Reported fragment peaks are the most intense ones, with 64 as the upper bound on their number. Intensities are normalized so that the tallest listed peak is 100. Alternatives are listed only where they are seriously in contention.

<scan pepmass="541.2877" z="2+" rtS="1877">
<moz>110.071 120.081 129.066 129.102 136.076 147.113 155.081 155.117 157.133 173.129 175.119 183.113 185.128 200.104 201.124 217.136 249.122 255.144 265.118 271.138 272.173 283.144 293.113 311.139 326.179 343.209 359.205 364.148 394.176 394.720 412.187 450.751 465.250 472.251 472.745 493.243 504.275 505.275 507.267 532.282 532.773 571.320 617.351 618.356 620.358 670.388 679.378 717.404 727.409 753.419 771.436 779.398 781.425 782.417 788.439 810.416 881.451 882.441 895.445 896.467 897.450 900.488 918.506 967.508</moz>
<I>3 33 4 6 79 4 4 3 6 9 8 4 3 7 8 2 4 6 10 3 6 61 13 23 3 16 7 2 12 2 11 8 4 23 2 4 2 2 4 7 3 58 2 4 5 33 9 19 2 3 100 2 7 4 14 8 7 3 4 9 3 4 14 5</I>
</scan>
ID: YFTVVEAPR
Confidence: 0.99
Mods: none
Calculated mass: 1080.5604 Da
Mass error: +0.4 ppm
From protein: Ig-like domain-containing protein (A0A8D2ZSX6)
Protein positions: 296-304
Organism: Scophthalmus maximus
Order not fixed by the main ion series: none
Matched peaks:
120.08  imm F
136.08  imm Y
173.13  internal-TV-CO
175.12  y1
183.11  internal-TV-H2O
201.12  internal-TV
249.12  internal-FT
255.14  y2-NH3
272.17  y2
283.14  a2
311.14  b2
326.18  y3-NH3
343.21  y3
394.18  b3-H2O
412.19  b3
450.75  y8-H2O++
472.25  y4
493.24  b4-H2O
532.28  precursor-H2O++
532.77  precursor-NH3++
571.32  y5
670.39  y6
753.42  y7-H2O
771.44  y7
900.49  y8-H2O
918.51  y8

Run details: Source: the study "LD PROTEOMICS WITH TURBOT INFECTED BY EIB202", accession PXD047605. Origin (species): Scophthalmus maximus. Recorded for this sample: material: liver lipid droplets; time: 48 hours post-injection; treatment: PBS injection (control). Enzyme: trypsin. Measured on Q Exactive HF (HCD).